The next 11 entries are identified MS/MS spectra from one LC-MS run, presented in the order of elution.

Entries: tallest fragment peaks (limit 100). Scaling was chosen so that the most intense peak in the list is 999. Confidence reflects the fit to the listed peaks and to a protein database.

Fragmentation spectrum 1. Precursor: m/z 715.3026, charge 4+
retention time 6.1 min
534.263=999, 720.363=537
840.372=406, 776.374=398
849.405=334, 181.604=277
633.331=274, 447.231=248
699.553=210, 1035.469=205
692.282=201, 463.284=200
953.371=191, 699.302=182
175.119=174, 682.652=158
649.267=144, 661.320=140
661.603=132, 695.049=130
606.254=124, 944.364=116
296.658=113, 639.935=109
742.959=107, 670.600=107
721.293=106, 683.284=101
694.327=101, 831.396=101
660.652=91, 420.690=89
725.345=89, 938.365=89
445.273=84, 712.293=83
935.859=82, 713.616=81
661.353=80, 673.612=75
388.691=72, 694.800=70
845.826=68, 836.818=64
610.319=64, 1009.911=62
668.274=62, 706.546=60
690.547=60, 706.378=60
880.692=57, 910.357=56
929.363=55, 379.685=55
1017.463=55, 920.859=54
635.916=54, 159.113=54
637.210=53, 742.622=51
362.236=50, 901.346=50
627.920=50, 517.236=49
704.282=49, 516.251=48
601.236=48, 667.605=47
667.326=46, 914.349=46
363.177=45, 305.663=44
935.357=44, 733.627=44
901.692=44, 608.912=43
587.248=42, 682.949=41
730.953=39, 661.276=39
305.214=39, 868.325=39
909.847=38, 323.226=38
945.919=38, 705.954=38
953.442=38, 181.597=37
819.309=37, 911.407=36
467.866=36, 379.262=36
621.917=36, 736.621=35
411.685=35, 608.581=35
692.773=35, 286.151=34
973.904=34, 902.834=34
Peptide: (+304.21)-GTM(+15.99)DDISQEEGSSQGEESVSGSQR plus a calcium ion in place of two protons (+37.947 Da), site not determined
Confidence in the match: fairly high, 90%
Assignments: 175.119 is y1, 286.151 is y2-NH3, 305.214 is intact tag, 362.236 is b1, 445.273 is b2-H2O, 447.231 is y4, 463.284 is b2, 516.251 is y5-H2O, 517.236 is y5-NH3, 534.263 is y5, 610.319 is b3, 633.331 is y6, 699.302 is parent-CH4SO(4+), 699.553 is parent-CH4SO(4+) 13C, 720.363 is y7, 725.345 is b4, 776.374 is b5-CH4SO, 831.396 is y8-H2O, 836.818 is y16-H2O(2+), 840.372 is b5, 845.826 is y16(2+), 849.405 is y8, 901.346 is y17-NH3(2+), 909.847 is y17(2+), 944.364 is y18-H2O(2+), 953.371 is y18(2+), 1009.911 is y19(2+), 1017.463 is y10-H2O, 1035.469 is y10

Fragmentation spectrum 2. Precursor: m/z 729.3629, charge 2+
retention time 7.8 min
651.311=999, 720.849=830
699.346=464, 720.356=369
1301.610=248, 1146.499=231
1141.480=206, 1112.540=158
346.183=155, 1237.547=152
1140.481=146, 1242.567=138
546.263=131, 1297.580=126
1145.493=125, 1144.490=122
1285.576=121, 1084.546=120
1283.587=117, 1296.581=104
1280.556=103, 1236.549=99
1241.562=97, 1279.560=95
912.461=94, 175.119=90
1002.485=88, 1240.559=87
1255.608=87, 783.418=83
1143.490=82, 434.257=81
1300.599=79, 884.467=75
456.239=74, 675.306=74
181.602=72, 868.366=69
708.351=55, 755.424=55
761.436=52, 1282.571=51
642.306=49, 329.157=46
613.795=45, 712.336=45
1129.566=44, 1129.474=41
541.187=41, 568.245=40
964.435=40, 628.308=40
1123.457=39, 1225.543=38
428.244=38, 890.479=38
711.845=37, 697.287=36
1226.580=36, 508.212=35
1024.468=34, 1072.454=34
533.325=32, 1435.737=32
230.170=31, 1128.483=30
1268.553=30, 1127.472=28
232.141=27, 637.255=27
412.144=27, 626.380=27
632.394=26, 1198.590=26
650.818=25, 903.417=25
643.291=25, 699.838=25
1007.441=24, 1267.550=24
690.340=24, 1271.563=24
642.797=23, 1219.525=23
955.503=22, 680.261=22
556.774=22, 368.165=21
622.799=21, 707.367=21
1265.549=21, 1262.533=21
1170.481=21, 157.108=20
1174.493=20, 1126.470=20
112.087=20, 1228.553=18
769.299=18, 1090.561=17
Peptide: (+304.21)-EVVEEAENGR with a sodium ion in place of a proton (+21.982 Da); the site is not settled
Confidence in the match: fairly high, 90%
Assignments: 112.087 is imm R-NH3, 157.108 is y1-H2O, 175.119 is y1, 232.141 is y2, 329.157 is y3-NH3, 346.183 is y3, 434.257 is b1, 533.325 is b2, 546.263 is y5, 632.394 is b3, 675.306 is y6, 720.356 is parent-H2O(2+), 720.849 is parent-NH3(2+), 755.424 is a4, 783.418 is b4, 884.467 is a5, 912.461 is b5, 1007.441 is y9-NH3, 1024.468 is y9, 1084.546 is a7, 1112.540 is b7, 1198.590 is a8, 1226.580 is b8

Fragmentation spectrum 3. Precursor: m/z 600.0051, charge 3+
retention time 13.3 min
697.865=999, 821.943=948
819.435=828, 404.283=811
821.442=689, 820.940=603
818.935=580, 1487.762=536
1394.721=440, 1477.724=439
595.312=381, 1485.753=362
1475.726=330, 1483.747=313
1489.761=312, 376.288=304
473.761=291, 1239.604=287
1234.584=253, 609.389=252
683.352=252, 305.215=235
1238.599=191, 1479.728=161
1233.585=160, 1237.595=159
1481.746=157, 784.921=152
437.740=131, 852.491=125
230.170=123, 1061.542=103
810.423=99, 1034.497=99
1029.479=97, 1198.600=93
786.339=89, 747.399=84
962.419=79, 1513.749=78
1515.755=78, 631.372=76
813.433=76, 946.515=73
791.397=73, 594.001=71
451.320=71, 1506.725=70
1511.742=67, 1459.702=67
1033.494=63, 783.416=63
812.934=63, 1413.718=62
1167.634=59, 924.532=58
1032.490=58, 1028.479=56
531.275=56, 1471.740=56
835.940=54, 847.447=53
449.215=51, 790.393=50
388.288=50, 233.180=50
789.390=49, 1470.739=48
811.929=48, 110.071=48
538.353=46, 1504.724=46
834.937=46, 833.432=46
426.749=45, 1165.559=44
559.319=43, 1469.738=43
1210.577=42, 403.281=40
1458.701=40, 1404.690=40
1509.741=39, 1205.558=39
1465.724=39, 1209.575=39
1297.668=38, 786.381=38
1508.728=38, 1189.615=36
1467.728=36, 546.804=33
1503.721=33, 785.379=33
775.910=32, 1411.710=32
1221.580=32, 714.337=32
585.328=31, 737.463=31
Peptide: (+304.21)-VPVHDVTDASK(+304.21) plus a sodium ion in place of a proton (+21.982 Da), site not determined
Confidence in the match: fairly high, 90%
Assignments: 110.071 is imm H, 305.215 is intact tag, 376.288 is a1, 404.283 is b1, 426.749 is b5(2+), 449.215 is internal PVHD, 451.320 is y1, 473.761 is y6(2+), 531.275 is y7(2+), 538.353 is y2, 594.001 is parent-H2O(3+), 595.312 is b8(2+), 609.389 is y3, 697.865 is y10(2+), 737.463 is b4, 847.447 is y5, 852.491 is b5, 946.515 is y6, 1061.542 is y7, 1189.615 is b8, 1198.600 is y8, 1297.668 is y9, 1394.721 is y10

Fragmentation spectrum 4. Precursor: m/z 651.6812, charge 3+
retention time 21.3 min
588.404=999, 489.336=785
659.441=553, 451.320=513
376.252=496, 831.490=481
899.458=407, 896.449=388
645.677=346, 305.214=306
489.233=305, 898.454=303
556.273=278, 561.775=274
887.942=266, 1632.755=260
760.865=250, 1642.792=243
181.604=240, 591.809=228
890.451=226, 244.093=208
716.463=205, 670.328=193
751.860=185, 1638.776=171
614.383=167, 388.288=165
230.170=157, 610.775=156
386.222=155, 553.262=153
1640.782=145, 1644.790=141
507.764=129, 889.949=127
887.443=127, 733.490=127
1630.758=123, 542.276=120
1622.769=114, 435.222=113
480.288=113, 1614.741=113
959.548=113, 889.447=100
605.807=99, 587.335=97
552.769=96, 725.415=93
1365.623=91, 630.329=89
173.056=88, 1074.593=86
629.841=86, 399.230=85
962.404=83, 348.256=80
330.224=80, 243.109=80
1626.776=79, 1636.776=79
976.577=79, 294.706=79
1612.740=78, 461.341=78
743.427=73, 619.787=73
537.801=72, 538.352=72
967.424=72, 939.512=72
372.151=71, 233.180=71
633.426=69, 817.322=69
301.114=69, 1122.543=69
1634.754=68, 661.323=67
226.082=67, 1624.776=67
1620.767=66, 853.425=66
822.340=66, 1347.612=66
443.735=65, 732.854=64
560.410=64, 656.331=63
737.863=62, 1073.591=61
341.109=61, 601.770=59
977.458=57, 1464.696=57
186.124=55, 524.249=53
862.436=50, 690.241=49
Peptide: (+304.21)-AIVAGDQNVEYK(+304.21) with a calcium ion in place of two protons (+37.947 Da) (unlocalised)
Confidence in the match: fairly high, 90%
Assignments: 173.056 is internal GD, 243.109 is internal QN, 244.093 is internal DQ, 301.114 is internal GDQ, 305.214 is intact tag, 348.256 is a1, 372.151 is internal AGDQ, 376.252 is b1, 451.320 is y1, 461.341 is a2, 489.233 is y5-NH3(2+), 489.336 is b2, 552.769 is y6-H2O(2+), 553.262 is y6-NH3(2+), 560.410 is a3, 561.775 is y6(2+), 588.404 is b3, 610.775 is y7-NH3(2+), 614.383 is y2, 645.677 is parent-H2O(3+), 659.441 is b4, 716.463 is b5, 732.854 is y10(2+), 831.490 is b6, 862.436 is y4-H2O, 959.548 is b7, 977.458 is y5-NH3, 1073.591 is b8, 1122.543 is y6, 1347.612 is y9-H2O, 1365.623 is y9, 1464.696 is y10

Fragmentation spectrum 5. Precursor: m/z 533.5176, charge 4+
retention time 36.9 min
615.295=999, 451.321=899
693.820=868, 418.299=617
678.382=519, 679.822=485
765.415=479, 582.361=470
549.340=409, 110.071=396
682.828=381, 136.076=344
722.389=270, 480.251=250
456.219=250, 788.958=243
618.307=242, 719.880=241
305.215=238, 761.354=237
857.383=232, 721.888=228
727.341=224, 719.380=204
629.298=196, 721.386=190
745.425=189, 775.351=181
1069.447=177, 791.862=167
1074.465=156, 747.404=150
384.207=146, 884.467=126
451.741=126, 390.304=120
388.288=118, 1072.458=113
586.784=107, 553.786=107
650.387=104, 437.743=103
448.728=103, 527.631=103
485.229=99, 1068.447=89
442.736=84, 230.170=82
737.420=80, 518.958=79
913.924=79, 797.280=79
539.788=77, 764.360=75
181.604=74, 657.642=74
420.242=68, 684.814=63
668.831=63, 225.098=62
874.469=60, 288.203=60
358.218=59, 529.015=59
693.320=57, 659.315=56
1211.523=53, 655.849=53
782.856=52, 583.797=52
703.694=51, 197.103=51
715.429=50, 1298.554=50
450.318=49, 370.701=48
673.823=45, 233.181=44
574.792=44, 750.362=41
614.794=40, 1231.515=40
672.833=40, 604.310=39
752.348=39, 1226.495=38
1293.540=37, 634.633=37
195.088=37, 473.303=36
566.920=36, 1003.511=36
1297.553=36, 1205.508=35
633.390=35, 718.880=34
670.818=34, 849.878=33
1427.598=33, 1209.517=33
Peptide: (+304.21)-LMESHGFEEYMK(+304.21), carrying a sodium ion in place of a proton (+21.982 Da) at an undetermined site
Confidence in the match: fairly high, 90%
Assignments: 110.071 is imm H, 136.076 is imm Y, 195.088 is internal HG, 197.103 is internal SH-CO, 225.098 is internal SH, 305.215 is intact tag, 390.304 is a1, 418.299 is b1, 442.736 is b5-H2O(2+), 451.321 is y1, 451.741 is b5(2+), 456.219 is y8(3+), 480.251 is b6(2+), 485.229 is y9(3+), 529.015 is parent-H2O(4+), 549.340 is b2, 553.786 is b7(2+), 582.361 is y2, 586.784 is y6(2+), 615.295 is y7(2+), 629.298 is b8(2+), 650.387 is a3, 678.382 is b3, 684.814 is b9-H2O(2+), 693.820 is b9(2+), 727.341 is y9(2+), 737.420 is a4, 745.425 is y3, 747.404 is b4-H2O, 765.415 is b4, 775.351 is b10(2+), 782.856 is y10-H2O(2+), 791.862 is y10(2+), 857.383 is y11(2+), 874.469 is y4, 884.467 is b5-H2O

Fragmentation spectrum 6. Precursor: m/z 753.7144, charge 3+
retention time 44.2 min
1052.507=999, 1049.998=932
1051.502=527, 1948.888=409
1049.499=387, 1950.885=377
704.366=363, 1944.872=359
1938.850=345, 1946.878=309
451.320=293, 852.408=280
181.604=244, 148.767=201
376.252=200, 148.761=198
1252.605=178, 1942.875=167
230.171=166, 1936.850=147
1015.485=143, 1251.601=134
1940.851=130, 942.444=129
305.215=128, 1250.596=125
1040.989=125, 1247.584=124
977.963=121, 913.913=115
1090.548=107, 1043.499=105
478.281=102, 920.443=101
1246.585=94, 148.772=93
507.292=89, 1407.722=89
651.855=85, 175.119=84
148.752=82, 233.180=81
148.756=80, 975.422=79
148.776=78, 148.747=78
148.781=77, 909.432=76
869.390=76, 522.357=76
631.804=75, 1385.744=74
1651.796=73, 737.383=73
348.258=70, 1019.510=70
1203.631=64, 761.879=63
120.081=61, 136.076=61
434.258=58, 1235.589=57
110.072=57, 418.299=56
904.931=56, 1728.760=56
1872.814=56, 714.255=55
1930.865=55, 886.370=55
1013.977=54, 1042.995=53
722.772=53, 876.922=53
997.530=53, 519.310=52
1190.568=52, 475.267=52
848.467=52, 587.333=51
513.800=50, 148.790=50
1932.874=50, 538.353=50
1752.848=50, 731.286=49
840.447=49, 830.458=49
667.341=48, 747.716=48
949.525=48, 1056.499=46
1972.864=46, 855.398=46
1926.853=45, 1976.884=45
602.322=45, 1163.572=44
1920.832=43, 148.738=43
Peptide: (+304.21)-AMTEDGFLAVC(+57.02)SEAK(+304.21) with a sodium ion in place of a proton (+21.982 Da) (unlocalised)
Confidence in the match: fairly high, 90%
Assignments: 120.081 is imm F, 305.215 is intact tag, 348.258 is a1, 376.252 is b1, 451.320 is y1, 507.292 is b2, 522.357 is y2, 602.322 is y8(2+), 667.341 is y9-NH3(2+), 704.366 is y10(2+), 737.383 is b4, 747.716 is parent-H2O(3+), 761.879 is y11(2+), 852.408 is b5, 876.922 is y13(2+), 909.432 is b6, 920.443 is y5, 942.444 is y14(2+), 1019.510 is y6, 1056.499 is b7, 1090.548 is y7, 1203.631 is y8, 1407.722 is y10, 1651.796 is y12, 1752.848 is y13

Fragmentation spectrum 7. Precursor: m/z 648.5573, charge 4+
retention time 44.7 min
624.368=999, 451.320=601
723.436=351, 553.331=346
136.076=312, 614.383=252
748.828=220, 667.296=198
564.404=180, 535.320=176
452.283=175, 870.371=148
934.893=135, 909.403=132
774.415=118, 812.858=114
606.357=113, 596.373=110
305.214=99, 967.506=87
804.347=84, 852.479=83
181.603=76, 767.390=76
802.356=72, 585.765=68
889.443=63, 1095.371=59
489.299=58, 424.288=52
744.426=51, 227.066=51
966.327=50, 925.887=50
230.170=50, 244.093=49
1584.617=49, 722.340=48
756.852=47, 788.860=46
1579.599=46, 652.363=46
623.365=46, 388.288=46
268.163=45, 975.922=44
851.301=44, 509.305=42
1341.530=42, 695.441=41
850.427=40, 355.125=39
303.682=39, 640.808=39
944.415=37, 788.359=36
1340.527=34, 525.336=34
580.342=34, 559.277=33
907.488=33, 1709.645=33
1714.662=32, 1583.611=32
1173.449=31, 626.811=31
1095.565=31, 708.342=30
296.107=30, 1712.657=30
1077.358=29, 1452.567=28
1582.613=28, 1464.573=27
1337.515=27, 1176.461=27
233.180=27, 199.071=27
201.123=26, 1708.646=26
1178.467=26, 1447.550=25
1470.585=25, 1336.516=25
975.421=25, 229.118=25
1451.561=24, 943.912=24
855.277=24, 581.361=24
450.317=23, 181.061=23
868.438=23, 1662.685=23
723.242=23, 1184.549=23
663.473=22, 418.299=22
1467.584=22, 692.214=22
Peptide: (+304.21)-FTAVEDQYYC(+57.02)VDC(+57.02)YK(+304.21) and a sodium ion in place of a proton (+21.982 Da), position not fixed by the fragments
Confidence in the match: fairly high, 90%
Assignments: 136.076 is imm Y, 201.123 is internal VE-CO, 229.118 is internal VE, 244.093 is internal DQ, 305.214 is intact tag, 424.288 is a1, 451.320 is y1, 452.283 is b1, 525.336 is a2, 535.320 is b2-H2O, 553.331 is b2, 585.765 is y6(2+), 596.373 is a3, 606.357 is b3-H2O, 614.383 is y2, 624.368 is b3, 667.296 is y7(2+), 695.441 is a4, 723.436 is b4, 748.828 is y8(2+), 774.415 is y3, 804.347 is y9-NH3(2+), 812.858 is y9(2+), 852.479 is b5, 870.371 is y10(2+), 925.887 is y11-H2O(2+), 934.893 is y11(2+), 967.506 is b6, 975.421 is y12-H2O(2+), 975.922 is y12-NH3(2+), 1095.565 is b7

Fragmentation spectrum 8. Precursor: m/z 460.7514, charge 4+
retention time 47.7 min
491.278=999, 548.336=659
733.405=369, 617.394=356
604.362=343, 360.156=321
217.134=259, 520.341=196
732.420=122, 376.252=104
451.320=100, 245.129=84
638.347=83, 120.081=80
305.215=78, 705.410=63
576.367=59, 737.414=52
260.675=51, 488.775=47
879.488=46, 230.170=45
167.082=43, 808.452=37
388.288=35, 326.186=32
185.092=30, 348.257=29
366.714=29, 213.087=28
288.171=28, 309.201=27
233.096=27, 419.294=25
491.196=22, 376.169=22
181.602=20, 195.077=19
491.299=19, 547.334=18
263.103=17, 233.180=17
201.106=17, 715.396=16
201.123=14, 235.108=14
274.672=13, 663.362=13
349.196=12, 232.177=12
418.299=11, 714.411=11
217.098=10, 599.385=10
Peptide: (+304.21)-ADIEMPFDPS(-18.01)K(+304.21)
Confidence in the match: fairly high, 90%
Formula: C71[13C]14H132N14[15N]4O24S; Monoisotopic mass: 1838.9734 Da; Precursor error: +1.7 ppm; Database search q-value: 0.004
Assignments: 120.081 is imm F, 167.082 is internal PS(-18.01), 185.092 is internal DP-CO, 213.087 is internal DP, 217.134 is internal PF-CO, 235.108 is internal FD-CO, 245.129 is internal PF, 260.675 is y2(2+), 263.103 is internal FD, 305.215 is intact tag, 309.201 is y3(2+), 348.257 is a1, 360.156 is internal PFD, 366.714 is y4(2+), 376.169 is internal MPF, 376.252 is b1, 451.320 is y1, 488.775 is y6(2+), 491.196 is internal MPFD, 491.278 is b2, 520.341 is y2, 576.367 is a3, 599.385 is y3-H2O, 604.362 is b3, 617.394 is y3, 705.410 is a4, 714.411 is y4-H2O, 715.396 is b4-H2O, 732.420 is y4, 733.405 is b4, 879.488 is y5

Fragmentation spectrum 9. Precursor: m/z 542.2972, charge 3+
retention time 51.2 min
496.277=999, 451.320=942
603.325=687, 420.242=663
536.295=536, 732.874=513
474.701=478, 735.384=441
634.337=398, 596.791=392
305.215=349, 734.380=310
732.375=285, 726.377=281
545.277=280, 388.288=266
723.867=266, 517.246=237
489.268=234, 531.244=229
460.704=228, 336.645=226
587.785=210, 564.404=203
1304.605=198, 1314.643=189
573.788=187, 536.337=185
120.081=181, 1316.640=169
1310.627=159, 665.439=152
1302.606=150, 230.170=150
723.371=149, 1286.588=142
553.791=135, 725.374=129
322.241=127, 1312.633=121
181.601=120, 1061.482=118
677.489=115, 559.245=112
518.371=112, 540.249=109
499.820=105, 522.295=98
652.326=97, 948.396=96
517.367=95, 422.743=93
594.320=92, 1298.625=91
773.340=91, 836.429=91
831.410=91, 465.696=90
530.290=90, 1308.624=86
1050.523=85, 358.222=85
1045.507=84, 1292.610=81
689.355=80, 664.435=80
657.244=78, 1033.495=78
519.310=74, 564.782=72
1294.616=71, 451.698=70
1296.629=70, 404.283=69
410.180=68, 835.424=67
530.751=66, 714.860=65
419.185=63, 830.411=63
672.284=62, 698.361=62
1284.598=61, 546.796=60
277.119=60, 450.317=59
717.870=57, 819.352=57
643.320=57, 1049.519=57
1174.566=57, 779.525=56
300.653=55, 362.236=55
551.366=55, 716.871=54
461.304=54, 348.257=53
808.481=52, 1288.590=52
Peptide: (+304.21)-DVDFELIK(+304.21) and a calcium ion in place of two protons (+37.947 Da), position not fixed by the fragments
Confidence in the match: fairly high, 90%
Assignments: 120.081 is imm F, 305.215 is intact tag, 420.242 is b1, 451.320 is y1, 519.310 is b2, 536.295 is parent-H2O(3+), 545.277 is y6-NH3(2+), 553.791 is y6(2+), 564.404 is y2, 594.320 is y7-H2O(2+), 603.325 is y7(2+), 672.284 is b3, 677.489 is y3, 819.352 is b4, 948.396 is b5, 1061.482 is b6, 1174.566 is b7

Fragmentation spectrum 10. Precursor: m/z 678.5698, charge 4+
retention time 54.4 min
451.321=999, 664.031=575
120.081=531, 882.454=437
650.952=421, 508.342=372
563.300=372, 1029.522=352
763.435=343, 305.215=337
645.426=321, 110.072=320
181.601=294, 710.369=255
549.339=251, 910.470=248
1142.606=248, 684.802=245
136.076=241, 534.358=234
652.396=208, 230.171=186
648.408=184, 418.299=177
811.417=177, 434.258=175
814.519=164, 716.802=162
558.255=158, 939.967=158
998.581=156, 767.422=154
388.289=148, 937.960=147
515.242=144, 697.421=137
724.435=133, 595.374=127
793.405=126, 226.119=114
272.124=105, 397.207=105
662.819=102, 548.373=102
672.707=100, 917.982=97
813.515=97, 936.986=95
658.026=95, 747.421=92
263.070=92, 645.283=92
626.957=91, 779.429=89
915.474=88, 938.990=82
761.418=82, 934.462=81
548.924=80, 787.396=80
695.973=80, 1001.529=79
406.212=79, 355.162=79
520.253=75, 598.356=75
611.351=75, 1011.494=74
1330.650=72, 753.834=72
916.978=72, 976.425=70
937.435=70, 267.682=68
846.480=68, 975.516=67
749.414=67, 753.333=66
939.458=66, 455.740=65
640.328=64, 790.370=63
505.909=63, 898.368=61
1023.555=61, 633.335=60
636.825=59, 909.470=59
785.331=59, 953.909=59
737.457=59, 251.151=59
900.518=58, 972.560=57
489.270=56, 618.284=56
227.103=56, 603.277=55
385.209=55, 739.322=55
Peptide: (+304.21)-EEFTAFLHPEEYDYM(+15.99)K(+304.21) and a calcium ion in place of two protons (+37.947 Da), position not fixed by the fragments
Confidence in the match: fairly high, 90%
Assignments: 110.072 is imm H, 120.081 is imm F, 136.076 is imm Y, 305.215 is intact tag, 434.258 is b1, 451.321 is y1, 520.253 is y5(2+), 534.358 is y2-CH4SO, 563.300 is b2, 598.356 is y2, 684.802 is y8-CH4SO(2+), 697.421 is y3-CH4SO, 710.369 is b3, 716.802 is y8(2+), 753.333 is y9-CH4SO(2+), 753.834 is y9-CH4SO(2+) 13C, 761.418 is y3, 785.331 is y9(2+), 793.405 is b4-H2O, 811.417 is b4, 882.454 is b5, 975.516 is y5-CH4SO, 1001.529 is a6, 1029.522 is b6, 1142.606 is b7

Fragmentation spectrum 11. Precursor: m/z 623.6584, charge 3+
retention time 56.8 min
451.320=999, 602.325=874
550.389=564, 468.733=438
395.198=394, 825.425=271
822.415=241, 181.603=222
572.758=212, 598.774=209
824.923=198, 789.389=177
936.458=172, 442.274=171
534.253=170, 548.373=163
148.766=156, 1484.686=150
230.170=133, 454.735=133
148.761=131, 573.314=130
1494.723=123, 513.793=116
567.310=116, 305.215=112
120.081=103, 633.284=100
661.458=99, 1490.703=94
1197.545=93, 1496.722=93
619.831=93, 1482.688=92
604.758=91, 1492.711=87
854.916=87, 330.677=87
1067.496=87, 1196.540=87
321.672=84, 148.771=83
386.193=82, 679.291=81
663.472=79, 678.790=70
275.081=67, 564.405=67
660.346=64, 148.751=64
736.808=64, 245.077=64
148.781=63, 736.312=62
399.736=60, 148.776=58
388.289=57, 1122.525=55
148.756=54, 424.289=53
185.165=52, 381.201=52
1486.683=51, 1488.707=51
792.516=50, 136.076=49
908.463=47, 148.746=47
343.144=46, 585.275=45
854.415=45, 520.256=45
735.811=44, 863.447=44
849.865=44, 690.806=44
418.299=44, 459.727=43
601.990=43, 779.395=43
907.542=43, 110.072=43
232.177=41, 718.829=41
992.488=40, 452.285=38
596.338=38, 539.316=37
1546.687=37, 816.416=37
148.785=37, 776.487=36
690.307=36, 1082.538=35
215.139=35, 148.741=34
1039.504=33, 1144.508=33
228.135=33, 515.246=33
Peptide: (+304.21)-FDM(+15.99)ELDDLPK(+304.21) and a sodium ion in place of a proton (+21.982 Da), position not fixed by the fragments
Confidence in the match: fairly high, 90%
Assignments: 120.081 is imm F, 305.215 is intact tag, 399.736 is y4(2+), 424.289 is a1, 451.320 is y1, 452.285 is b1, 513.793 is y6(2+), 539.316 is a2, 548.373 is y2, 567.310 is b2, 602.325 is parent-CH4SO(3+), 661.458 is y3, 779.395 is b4-CH4SO, 1144.508 is b7-CH4SO

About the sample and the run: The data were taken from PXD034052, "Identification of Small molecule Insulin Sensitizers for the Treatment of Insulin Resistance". The sample is from Mus musculus. The study develops a luminescence-based high-throughput assay for GLUT4 translocation and identifies a small-molecule insulin sensitizer that acts through Unc119 proteins, independently of PPAR. Proteomics samples were TMTpro 16-plex labelled, pooled and fractionated, so each run holds a mix of conditions. Recorded for this sample: multiplex: pooled TMTpro-16plex channels of mixed experimental conditions. Digestion enzyme: trypsin. Fragment spectra were generated by HCD and measured on Orbitrap Eclipse.